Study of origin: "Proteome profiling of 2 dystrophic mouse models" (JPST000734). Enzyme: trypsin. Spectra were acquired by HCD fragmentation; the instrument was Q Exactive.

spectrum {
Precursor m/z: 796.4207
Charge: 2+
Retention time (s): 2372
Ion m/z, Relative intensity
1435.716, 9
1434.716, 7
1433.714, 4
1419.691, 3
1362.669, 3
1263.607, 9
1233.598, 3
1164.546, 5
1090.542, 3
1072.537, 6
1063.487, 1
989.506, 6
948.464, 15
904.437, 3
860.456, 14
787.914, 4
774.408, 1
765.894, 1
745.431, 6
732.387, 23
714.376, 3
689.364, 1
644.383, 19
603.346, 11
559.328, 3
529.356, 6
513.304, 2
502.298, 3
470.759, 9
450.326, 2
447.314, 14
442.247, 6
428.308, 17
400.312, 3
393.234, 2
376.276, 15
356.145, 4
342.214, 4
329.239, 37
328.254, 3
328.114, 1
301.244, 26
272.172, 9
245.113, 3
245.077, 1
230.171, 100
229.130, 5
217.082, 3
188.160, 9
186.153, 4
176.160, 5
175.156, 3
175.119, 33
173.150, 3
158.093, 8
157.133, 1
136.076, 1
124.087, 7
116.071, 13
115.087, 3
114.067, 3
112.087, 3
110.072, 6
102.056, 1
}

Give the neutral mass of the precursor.
(m/z − 1.00728) × 2 = 1590.827 Da.

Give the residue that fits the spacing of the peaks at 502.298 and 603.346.
Observed difference: 101.048. Matching residue: threonine (T). Residue mass: 101.048.

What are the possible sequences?
(tmt)-VVTDTDETE(me)LAR
Conf.: probable

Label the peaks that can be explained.
230.171: tag ion; 329.239: b1; 175.119: y1; 301.244: a1; 732.387: y6; 644.383: b4; 428.308: b2; 948.464: y8; 860.456: b6; 603.346: y5; 1263.607: y11; 158.093: y1-NH3; 1072.537: b8-H2O; 745.431: b5; 529.356: b3; 989.506: b7; 1164.546: y10; 229.130: y2-NH3; 787.914: parent-NH3^2; 342.214: y3-NH3; 245.113: int. TE(me); 400.312: a2; 1090.542: b8; 714.376: y6-H2O; 112.087: R-NH3 immonium; 217.082: int. TD; 1233.598: b9; 502.298: y4; 102.056: E immonium; 245.077: int. DE; 1063.487: y9